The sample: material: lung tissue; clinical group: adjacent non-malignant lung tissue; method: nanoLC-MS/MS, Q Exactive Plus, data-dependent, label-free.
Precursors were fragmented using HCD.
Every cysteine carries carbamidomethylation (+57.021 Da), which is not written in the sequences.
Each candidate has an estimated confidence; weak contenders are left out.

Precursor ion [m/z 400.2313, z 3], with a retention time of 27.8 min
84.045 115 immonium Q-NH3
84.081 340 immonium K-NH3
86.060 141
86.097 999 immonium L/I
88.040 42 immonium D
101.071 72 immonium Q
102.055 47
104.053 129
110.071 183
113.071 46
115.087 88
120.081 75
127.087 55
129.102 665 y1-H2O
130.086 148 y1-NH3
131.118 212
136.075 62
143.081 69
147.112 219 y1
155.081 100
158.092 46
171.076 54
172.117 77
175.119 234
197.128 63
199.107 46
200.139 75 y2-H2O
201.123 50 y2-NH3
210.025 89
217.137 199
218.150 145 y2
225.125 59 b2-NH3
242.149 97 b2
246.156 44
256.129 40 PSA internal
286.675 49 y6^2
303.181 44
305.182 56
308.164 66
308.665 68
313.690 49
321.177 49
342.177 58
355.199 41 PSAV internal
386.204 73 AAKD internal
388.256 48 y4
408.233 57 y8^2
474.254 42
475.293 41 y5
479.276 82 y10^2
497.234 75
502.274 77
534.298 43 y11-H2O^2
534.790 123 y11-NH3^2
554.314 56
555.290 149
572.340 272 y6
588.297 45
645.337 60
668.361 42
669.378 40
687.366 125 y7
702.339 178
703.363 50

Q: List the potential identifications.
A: LQAAKDPSAVAK [0.99]

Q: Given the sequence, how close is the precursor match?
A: The calculated m/z equals 400.2312; accordingly, the error equals +0.3 ppm.

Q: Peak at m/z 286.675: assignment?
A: What appears at m/z 286.675 is y6^2, namely the last 6 residues (PSAVAK), charge 2+.

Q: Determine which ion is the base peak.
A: That's immonium L/I at m/z 86.097, in other words the immonium ion of leucine or isoleucine.